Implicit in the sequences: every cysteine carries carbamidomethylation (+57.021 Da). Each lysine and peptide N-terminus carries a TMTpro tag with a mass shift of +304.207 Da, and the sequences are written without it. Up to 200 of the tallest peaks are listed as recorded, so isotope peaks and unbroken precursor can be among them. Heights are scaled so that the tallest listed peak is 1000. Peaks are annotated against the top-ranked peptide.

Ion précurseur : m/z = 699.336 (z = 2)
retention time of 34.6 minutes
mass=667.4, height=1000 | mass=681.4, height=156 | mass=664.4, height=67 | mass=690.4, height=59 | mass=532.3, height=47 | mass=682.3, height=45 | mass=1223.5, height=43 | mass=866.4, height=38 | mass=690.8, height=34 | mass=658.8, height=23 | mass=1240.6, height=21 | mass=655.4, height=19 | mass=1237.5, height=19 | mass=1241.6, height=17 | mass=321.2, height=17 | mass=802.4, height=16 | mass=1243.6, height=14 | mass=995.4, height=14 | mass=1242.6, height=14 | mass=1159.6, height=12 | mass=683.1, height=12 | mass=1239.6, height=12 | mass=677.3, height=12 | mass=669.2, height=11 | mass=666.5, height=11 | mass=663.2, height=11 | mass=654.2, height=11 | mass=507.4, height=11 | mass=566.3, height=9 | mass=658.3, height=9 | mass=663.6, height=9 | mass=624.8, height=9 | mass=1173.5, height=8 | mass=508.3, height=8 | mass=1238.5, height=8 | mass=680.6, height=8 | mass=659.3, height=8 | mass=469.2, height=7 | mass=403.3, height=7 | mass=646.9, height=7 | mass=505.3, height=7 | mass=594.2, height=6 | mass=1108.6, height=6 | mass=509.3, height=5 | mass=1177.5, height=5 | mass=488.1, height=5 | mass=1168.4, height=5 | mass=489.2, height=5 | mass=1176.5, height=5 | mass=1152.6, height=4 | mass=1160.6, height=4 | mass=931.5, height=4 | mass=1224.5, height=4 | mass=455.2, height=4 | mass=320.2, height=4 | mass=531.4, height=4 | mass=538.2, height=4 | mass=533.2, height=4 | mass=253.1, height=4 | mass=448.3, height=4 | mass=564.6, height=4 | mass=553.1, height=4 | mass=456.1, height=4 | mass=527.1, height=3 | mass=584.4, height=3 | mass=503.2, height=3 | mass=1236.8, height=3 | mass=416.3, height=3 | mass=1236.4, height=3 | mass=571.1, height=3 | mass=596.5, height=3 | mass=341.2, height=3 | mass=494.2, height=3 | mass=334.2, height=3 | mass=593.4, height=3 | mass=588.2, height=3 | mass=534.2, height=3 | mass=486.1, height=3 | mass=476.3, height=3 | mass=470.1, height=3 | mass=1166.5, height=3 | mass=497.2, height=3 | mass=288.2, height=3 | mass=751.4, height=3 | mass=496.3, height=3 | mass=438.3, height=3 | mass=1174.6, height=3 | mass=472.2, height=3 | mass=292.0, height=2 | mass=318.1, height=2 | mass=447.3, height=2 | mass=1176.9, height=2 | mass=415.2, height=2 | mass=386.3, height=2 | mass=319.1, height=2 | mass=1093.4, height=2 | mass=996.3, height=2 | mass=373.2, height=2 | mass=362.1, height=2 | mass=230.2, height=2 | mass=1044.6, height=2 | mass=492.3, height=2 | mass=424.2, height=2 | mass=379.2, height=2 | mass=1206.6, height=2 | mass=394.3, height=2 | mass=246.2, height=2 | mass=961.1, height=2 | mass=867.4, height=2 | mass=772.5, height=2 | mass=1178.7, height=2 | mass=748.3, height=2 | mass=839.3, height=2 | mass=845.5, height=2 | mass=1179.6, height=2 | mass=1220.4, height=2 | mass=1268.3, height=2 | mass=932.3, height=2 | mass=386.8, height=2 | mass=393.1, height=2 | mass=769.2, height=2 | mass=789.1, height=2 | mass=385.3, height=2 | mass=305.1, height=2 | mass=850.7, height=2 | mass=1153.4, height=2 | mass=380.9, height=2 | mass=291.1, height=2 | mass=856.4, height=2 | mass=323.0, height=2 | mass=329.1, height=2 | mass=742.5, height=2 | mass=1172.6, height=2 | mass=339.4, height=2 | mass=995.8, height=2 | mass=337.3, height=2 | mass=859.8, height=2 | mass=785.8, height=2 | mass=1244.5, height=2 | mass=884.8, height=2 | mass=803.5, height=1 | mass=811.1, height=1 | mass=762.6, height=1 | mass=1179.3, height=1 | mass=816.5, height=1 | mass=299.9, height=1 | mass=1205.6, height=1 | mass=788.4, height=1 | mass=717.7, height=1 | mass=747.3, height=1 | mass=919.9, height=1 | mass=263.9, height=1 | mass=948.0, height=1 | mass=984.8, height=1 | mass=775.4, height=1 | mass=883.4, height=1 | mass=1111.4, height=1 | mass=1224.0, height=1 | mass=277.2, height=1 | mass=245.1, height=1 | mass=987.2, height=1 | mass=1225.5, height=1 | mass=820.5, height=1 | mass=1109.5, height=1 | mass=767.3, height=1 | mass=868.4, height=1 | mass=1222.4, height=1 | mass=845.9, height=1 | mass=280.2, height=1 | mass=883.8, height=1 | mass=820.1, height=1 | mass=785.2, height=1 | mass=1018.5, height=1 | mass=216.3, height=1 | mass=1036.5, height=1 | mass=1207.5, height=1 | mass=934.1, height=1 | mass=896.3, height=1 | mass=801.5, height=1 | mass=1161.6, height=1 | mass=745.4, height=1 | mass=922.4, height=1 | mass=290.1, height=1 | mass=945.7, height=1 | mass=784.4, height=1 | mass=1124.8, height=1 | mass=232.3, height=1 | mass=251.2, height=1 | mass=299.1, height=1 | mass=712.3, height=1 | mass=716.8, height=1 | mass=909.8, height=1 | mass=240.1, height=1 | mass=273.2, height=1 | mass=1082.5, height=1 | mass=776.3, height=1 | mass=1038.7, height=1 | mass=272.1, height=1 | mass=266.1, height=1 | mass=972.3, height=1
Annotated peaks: y4 532.3; b5 866.4; b8 +EID 1223.5; prec-H2O^2 690.4; y4+i 533.2; b5+i 867.4
Suggested sequence: GNM(ox)QDEIDR
Estimated confidence: 90%
Alternatives: -
PTMs: oxidation on M3; Formula: C49[13C]7H93N15[15N]2O22S; Matched intensity: 9%; Neutral mass: 1396.657 Da

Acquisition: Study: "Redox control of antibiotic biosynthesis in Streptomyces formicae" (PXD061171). Derived from Streptomyces formicae. Recorded for this sample: material: whole-cell biomass; medium: SFM agar; time: 5 days growth. The protein sample was treated with trypsin for digestion. Acquisition details: instrument Orbitrap Eclipse, fragmentation CID. Low-resolution MS/MS; allow 0.5 m/z on fragment masses.